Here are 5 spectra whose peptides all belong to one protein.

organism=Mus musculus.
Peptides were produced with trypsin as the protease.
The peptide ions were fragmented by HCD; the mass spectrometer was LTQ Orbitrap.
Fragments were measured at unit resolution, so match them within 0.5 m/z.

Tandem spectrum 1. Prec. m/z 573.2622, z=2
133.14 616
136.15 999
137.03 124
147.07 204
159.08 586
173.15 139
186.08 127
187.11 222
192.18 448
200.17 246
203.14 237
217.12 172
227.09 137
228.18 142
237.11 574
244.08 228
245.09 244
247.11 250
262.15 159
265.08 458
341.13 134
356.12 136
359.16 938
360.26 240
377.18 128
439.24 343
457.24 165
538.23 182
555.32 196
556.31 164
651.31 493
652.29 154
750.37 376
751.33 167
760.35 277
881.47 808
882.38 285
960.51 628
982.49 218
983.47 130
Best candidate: YTMVYEPDK, 0.99
Explained peaks: 147.07 y1+; 237.11 a2+; 245.09 y2-NH3+ or y4++; 247.11 b2-H2O+; 262.15 y2+; 265.08 b2+; 341.13 y3-H2O+; 359.16 y3+; 360.26 y3+ M+1; 651.31 y5+; 652.29 y5+ M+1; 750.37 y6+; 751.33 y6+ M+1; 881.47 y7+; 882.38 y7+ M+1; 982.49 y8+; 983.47 y8+ M+1

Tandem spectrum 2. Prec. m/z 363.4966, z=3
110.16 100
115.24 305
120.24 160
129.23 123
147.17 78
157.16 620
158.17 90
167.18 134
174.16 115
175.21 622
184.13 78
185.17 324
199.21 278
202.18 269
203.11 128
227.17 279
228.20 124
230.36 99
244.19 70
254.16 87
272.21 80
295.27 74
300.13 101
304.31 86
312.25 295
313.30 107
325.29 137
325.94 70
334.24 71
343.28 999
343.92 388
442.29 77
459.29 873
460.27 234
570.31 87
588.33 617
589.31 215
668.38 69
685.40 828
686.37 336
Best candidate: SNSDPEFHR, 0.99
Explained peaks: 110.16 imm. H; 120.24 imm. F; 157.16 y1-H2O+; 174.16 a2+; 175.21 y1+; 184.13 b2-H2O+; 202.18 b2+; 230.36 y3++; 272.21 b3-NH3+; 312.25 y2+; 334.24 y5-H2O++; 343.28 y5++; 442.29 y3-NH3+; 459.29 y3+; 460.27 y3+ M+1; 570.31 y4-H2O+; 588.33 y4+; 589.31 y4+ M+1; 668.38 y5-NH3+; 685.40 y5+; 686.37 y5+ M+1

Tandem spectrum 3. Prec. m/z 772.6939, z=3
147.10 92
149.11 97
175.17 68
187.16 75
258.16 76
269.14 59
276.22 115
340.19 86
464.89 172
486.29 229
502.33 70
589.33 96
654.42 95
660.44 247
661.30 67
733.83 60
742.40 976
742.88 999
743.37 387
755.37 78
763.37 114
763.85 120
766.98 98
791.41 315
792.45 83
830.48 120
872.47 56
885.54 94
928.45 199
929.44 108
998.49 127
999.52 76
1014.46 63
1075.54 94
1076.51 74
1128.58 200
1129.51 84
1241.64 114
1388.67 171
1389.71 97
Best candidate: ERLQNEDENIFHMASPTER, 0.99
Explained peaks: 175.17 y1+; 258.16 a2+; 269.14 b2-NH3+; 464.89 y8++; 502.33 y4+; 589.33 y5+; 660.44 y6+; 661.30 y6+ M+1; 742.40 a6+; 763.85 b12++; 766.98 prec-H2O+++; 791.41 y7+; 792.45 y7+ M+1; 885.54 b7+; 928.45 y8+; 929.44 y8+ M+1; 1014.46 b8+; 1075.54 y9+; 1076.51 y9+ M+1; 1128.58 b9+; 1129.51 b9+ M+1; 1241.64 b10+; 1388.67 b11+; 1389.71 b11+ M+1

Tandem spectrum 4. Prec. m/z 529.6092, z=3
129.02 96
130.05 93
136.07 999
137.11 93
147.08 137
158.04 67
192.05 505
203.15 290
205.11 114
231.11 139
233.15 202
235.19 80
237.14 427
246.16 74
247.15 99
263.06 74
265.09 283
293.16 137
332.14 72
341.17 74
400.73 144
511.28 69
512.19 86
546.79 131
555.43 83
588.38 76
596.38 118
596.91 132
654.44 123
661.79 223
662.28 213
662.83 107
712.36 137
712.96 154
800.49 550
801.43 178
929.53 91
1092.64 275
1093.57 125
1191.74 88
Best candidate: YTMVYEPDKTLVK, 0.99
Explained peaks: 129.02 y1-H2O+; 136.07 imm. Y; 147.08 y1+; 235.19 y6+++; 237.14 a2+; 246.16 y2+; 247.15 b2-H2O+; 265.09 b2+; 341.17 y3-H2O+; 400.73 y7++; 546.79 y9++; 555.43 b9-H2O++; 588.38 y5+; 596.38 y10++; 661.79 y11++; 800.49 y7+; 801.43 y7+ M+1; 929.53 y8+; 1092.64 y9+; 1093.57 y9+ M+1; 1191.74 y10+

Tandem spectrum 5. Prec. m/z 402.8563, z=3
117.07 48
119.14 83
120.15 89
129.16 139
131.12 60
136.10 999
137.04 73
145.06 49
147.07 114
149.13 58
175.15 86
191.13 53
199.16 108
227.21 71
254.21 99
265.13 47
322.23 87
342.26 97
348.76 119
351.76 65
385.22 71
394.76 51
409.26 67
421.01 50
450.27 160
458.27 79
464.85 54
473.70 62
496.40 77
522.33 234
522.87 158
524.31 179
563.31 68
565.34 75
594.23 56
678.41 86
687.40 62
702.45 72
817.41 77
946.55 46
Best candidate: YPEDHDFRK, 0.99
Explained peaks: 120.15 imm. F; 129.16 y1-H2O+; 136.10 imm. Y; 147.07 y1+; 351.76 y5++; 409.26 y6++; 450.27 y3+; 464.85 y7-H2O++; 473.70 y7++; 565.34 y4+; 702.45 y5+; 817.41 y6+; 946.55 y7+

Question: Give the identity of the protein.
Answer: BCLAF1 and THRAP3 family member 3 (Bclaf3, A2AG58).

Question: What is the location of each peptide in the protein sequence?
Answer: YPEDHDFRK (223-231), SNSDPEFHR (528-536), YTMVYEPDK (549-557), YTMVYEPDKTLVK (549-561), ERLQNEDENIFHMASPTER (578-596).

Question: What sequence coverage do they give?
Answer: 50/752 residues (7%).